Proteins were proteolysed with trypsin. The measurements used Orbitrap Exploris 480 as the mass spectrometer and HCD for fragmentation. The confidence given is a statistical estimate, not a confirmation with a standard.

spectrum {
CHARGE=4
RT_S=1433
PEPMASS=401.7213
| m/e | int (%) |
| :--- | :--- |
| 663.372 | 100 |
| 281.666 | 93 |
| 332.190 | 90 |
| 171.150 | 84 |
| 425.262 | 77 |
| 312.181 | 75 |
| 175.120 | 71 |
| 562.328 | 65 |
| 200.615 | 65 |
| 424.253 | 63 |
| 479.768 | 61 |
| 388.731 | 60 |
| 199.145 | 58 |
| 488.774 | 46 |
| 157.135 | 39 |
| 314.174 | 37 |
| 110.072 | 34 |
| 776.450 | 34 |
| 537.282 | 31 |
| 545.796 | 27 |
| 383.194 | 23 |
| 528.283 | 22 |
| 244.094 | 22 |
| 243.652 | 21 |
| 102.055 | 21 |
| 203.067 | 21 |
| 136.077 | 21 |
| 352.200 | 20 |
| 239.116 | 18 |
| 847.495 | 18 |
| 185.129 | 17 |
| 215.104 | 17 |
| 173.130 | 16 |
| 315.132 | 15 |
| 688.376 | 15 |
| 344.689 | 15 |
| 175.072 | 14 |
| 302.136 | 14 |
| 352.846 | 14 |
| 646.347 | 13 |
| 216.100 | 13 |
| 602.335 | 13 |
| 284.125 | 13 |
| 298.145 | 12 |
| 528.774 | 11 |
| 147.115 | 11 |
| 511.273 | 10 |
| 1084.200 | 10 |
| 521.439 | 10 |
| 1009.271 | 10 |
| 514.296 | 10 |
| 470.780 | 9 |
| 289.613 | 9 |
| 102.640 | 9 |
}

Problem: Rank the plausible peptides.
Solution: VVDSLNEALTHIHR (99%)

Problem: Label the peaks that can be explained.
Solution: {"imm(E)": 102.055, "imm(H)": 110.072, "int(AL-CO)": 157.135, "a2": 171.150, "int(DS-CO)": 175.072, "y1": 175.120, "int(AL)": 185.129, "b2": 199.145, "int(DS)": 203.067, "int(VD)": 215.104, "int(NE-CO)": 216.100, "int(TH)": 239.116, "int(NE)": 244.094, "y4++": 281.666, "int(VDS-H2O)": 284.125, "int(VDS)": 302.136, "y2": 312.181, "b3": 314.174, "int(NEA)": 315.132, "y5++": 332.190, "int(LTH)": 352.200, "b4-H2O": 383.194, "y6++": 388.731, "y7++": 424.253, "y3": 425.262, "y8-H2O++": 479.768, "y8++": 488.774, "b5": 514.296, "y9-NH3++": 537.282, "y9++": 545.796, "y4": 562.328, "y10++": 602.335, "y5-NH3": 646.347, "y5": 663.372, "y6": 776.450, "y7": 847.495}